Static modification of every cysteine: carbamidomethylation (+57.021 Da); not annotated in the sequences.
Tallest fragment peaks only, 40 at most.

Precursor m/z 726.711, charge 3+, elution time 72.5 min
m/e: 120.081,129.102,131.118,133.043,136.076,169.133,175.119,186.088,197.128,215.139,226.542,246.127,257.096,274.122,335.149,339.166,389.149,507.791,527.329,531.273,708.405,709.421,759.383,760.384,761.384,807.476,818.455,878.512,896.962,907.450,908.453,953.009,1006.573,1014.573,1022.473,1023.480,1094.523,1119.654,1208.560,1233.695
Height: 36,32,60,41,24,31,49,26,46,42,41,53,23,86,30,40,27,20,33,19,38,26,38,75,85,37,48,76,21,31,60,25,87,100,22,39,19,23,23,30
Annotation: 175.119: y1 +R | 708.405: y5 | 807.476: y6 +V | 878.512: y7 +A | 1006.573: y8 +Q | 1119.654: y9 +I | 1233.695: y10 +N | 953.009: y16(2+) | 274.122: b2 +IC | 246.127: a2 | 389.149: int(CLD) | 133.043: imm. C(cam) | 136.076: imm. Y
Sequence: ICLDVENTNIQAVELYKR 0.90
Calculated mass: 2177.1151 Da | Protein match: Acetyltransferase (Ferpe_1603, H9UDR9) | Protein positions: 153-170 | Taxon: Fervidobacterium pennivorans | Neutral mass: 2177.111 Da | Order not fixed by the main ion series: I1-C2, L3-T8, E14-K17

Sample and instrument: The sample originates from Fervidobacterium pennivorans DSM 9078. Conditions of this sample: strain: DSM 9078; genome: CP003260. The protease used was trypsin. Mass spectrometer used: Orbitrap Exploris 480.